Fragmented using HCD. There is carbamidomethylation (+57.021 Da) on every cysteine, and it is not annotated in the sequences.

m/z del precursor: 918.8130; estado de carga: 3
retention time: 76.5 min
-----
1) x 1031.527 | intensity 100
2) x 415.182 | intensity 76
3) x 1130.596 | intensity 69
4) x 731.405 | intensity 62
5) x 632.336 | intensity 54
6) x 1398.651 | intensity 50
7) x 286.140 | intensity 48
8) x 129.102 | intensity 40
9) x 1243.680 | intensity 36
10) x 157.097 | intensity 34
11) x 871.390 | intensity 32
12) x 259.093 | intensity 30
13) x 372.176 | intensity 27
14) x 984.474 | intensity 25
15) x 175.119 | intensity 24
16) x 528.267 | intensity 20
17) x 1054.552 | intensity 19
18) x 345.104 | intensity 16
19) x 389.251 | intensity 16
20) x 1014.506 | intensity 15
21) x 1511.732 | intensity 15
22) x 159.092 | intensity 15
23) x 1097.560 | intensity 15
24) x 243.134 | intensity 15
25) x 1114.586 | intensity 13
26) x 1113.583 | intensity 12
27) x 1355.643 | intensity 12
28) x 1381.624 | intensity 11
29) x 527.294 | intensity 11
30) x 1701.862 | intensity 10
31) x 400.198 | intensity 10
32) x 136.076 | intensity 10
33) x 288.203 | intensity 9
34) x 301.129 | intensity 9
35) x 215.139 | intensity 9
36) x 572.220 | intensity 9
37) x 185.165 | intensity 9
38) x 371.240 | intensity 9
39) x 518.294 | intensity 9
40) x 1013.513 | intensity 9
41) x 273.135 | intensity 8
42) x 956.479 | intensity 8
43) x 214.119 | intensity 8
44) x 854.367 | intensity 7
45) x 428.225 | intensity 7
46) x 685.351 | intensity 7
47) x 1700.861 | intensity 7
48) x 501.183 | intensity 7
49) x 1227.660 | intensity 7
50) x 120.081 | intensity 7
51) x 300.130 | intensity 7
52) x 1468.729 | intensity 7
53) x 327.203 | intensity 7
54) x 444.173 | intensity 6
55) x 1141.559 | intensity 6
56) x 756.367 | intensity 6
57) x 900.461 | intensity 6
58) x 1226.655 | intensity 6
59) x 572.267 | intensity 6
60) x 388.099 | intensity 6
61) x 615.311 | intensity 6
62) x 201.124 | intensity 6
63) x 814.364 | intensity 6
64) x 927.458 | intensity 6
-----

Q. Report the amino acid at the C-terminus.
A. R = arginine.

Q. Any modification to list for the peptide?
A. Yes - carbamylation on the N-terminus.

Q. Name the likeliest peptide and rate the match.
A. (+43.01)-LEEIGGGQKVNDDIIVNWVNETLR (confidence 0.99)

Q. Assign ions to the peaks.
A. 129.102 a1; 157.097 b1; 159.092 W immonium; 175.119 y1; 214.119 internal VN; 215.139 internal TL; 243.134 internal EI; 259.093 internal EE; 273.135 internal NW-28; 286.140 b2; 288.203 y2; 300.130 internal GGGQ; 301.129 internal NW; 327.203 internal IVN; 345.104 internal NDD; 371.240 y3-18; 372.176 internal EEI; 389.251 y3; 400.198 internal VNW; 415.182 b3; 444.173 internal VNDD; 518.294 y4; 528.267 b4; 615.311 y5-17; 632.336 y5; 731.405 y6; 756.367 b14^2; 900.461 y15^2; 1013.513 y8-18; 1014.506 y8-17; 1031.527 y8; 1054.552 b10; 1130.596 y9; 1226.655 y10-17; 1227.660 y10-17 isotope; 1243.680 y10; 1381.624 b13-17; 1398.651 b13; 1511.732 b14; 1700.861 y14; 1701.862 y14 isotope

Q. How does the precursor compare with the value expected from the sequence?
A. The error is +6.8 ppm relative to the theoretical m/z of 918.8068.

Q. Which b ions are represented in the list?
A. b1, b2, b3, b4, b10, b13 and b14.

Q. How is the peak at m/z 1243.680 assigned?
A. The signal at m/z 1243.680 is annotated y10: the last 10 residues (IVNWVNETLR), charge 1+.

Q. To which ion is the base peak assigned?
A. mz=1031.527; ion=y8; description=the last 8 residues (NWVNETLR), charge 1+